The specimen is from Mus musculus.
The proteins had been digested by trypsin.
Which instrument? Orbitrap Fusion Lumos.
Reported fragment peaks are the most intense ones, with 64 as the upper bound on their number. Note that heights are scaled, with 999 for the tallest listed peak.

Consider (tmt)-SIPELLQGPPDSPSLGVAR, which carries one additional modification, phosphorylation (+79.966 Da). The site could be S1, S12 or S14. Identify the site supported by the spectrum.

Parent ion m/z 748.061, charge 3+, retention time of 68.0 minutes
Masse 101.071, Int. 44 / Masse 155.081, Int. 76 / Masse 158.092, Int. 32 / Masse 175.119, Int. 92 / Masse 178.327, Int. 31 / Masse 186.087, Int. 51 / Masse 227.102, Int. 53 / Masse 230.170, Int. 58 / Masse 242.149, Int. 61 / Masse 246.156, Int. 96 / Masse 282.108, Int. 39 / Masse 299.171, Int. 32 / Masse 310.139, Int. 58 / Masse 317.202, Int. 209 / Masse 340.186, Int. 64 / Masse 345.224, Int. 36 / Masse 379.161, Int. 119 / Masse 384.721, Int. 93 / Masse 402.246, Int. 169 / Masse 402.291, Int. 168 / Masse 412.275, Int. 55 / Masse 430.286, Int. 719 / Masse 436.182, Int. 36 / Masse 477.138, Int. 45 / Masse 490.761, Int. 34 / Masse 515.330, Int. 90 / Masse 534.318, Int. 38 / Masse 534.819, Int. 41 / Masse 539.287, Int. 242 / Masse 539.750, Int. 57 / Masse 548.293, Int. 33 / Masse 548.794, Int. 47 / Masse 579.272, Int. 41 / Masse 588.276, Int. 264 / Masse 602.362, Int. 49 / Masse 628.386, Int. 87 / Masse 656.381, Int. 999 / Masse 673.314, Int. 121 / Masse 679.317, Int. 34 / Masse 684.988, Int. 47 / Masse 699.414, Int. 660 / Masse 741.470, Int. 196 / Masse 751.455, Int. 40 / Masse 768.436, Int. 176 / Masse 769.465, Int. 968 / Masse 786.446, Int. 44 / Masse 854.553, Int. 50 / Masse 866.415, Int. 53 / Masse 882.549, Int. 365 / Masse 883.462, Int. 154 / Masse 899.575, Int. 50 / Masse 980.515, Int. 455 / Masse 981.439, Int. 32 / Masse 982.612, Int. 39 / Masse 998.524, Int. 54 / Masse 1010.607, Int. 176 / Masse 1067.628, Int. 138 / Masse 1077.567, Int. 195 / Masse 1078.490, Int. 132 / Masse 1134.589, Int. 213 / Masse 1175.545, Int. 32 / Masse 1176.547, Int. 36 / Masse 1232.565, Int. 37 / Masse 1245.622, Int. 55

The site of modification is S12; the peptide is (tmt)-SIPELLQGPPDS(ph)PSLGVAR. The fragment evidence, y6+ at 602.362 and y7+ at 699.414, agrees with S12 but not with S14. Localization to S12 is in line with b2+ at 430.286, b4+ at 656.381 and b5+ at 769.465; localization to S1 is not.

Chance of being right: 0.99
Assignments: {"y1+": 175.119, "y2+": 246.156, "y3+": 345.224, "y4+": 402.246, "y5+": 515.330, "y6+": 602.362, "y7+": 699.414, "y8+": 866.415, "y9+": 981.439, "y10+": 1078.490, "y10++": 539.750, "y11+": 1175.545, "y11++": 588.276, "y12+": 1232.565, "b1+": 317.202, "b2+": 430.286, "b4+": 656.381, "b5+": 769.465, "b6+": 882.549, "b7+": 1010.607, "b8+": 1067.628, "y1-NH3+": 158.092, "y8-H3PO4+": 768.436, "y8-H3PO4++": 384.721, "y9-H3PO4+": 883.462, "y10-H3PO4+": 980.515, "y10-H3PO4++": 490.761, "y11-H3PO4+": 1077.567, "y11-H3PO4++": 539.287, "y11-H2O++": 579.272, "y12-H3PO4+": 1134.589, "b2-H2O+": 412.275, "b5-H2O+": 751.455, "a2+": 402.291, "a4+": 628.386, "a5+": 741.470, "a6+": 854.553, "a7+": 982.612, "int. GP": 155.081, "int. QG": 186.087, "int. PE": 227.102, "int. LQ": 242.149, "int. LQG": 299.171, "int. PPD": 310.139, "int. IPE": 340.186, "int. PPDS(ph)": 477.138, "Imm-Q": 101.071, "cleaved tag": 230.170, "y11+ 13C": 1176.547}